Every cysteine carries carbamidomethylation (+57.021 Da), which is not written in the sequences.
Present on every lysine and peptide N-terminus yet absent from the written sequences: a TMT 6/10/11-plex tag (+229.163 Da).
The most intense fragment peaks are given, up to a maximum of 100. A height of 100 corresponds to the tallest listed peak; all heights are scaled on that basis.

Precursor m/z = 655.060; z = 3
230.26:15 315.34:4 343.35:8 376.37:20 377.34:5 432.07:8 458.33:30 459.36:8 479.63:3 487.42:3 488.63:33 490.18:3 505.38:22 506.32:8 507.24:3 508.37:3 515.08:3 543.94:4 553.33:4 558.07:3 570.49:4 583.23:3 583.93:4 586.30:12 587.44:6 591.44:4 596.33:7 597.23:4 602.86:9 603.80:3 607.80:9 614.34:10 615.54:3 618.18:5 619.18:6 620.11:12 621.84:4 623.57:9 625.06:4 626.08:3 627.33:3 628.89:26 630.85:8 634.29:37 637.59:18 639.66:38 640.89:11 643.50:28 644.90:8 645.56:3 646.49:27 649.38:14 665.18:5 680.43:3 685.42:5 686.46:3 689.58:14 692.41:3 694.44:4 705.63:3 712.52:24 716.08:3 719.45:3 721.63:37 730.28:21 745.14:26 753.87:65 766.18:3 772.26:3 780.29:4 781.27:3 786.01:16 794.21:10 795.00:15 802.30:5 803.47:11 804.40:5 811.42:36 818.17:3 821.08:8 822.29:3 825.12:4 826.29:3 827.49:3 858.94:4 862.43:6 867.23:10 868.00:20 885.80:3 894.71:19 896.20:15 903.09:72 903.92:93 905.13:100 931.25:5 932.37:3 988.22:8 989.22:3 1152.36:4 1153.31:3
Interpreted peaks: a1 (315.34), b1 (343.35), y1 (376.37), y1 13C (377.34), y3²⁺ (432.07), b2 (458.33), b2 13C (459.36), y4²⁺ (488.63), y2 (505.38), y2 13C (506.32), b3 (586.30), y7²⁺ (639.66), p-H2O³⁺ (649.38), b4 (685.42), y8²⁺ (689.58), b9²⁺ (730.28), y9²⁺ (753.87), y10²⁺ (811.42)
Putative peptide: LDQVSSEIKEK
ID confidence: 0.99
Modifications: only the fixed ones
Chemical formula: C78[13C]12H154N17[15N]3O27
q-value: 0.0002
From protein: Very-long-chain 3-oxoacyl-CoA reductase (HSD17B12, Q53GQ0)
Protein positions: 87-97
Species: Homo sapiens
Precursor neutral mass: 1962.158 Da

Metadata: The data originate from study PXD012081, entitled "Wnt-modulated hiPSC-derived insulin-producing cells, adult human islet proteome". The sample material stems from Homo sapiens. The sample: run type: fraction series; material: hiPSC-derived pancreatic endocrine cells and adult pancreatic islets (mixed in TMT pool); extract: basic pH reversed-phase peptide fraction. Cleaved with trypsin. Acquisition: CID on Orbitrap Fusion. Fragments were measured at unit resolution, so match them within 0.5 m/z.